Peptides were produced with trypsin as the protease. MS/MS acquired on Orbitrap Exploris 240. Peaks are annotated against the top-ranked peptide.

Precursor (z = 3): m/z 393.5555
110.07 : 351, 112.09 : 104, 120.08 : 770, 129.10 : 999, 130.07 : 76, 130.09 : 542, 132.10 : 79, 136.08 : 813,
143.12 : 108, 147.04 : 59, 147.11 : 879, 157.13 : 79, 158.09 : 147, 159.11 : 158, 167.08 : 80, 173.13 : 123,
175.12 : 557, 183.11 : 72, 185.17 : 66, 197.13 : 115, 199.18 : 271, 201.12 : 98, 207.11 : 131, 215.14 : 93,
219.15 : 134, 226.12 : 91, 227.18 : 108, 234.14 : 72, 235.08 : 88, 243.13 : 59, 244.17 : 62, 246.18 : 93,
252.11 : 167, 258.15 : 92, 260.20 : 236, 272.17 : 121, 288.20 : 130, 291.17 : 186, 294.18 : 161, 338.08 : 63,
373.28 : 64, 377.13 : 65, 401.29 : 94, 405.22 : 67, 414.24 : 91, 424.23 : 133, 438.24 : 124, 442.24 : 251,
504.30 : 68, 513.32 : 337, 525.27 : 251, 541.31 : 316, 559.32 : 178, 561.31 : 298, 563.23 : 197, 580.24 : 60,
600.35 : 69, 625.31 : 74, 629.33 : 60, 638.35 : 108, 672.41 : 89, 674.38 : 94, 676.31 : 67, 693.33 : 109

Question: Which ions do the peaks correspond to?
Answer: 147.11 = y1, 234.14 = y2, 291.17 = y3, 438.24 = y4, 525.27 = y5, 638.35 = y6, 442.24 = b4, 541.31 = b5, 129.10 = y1-H2O, 130.09 = y1-NH3, 424.23 = b4-H2O, 414.24 = a4, 513.32 = a5, 112.09 = R-NH3 immonium, 120.08 = F immonium

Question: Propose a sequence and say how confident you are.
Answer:
1. RTPSVISFGSK [very high, 99%]

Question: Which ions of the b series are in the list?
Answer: b4 and b5.

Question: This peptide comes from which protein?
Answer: Heat shock protein 105 kDa (HSPH1, A0A5F9CER0), residues 34 to 44.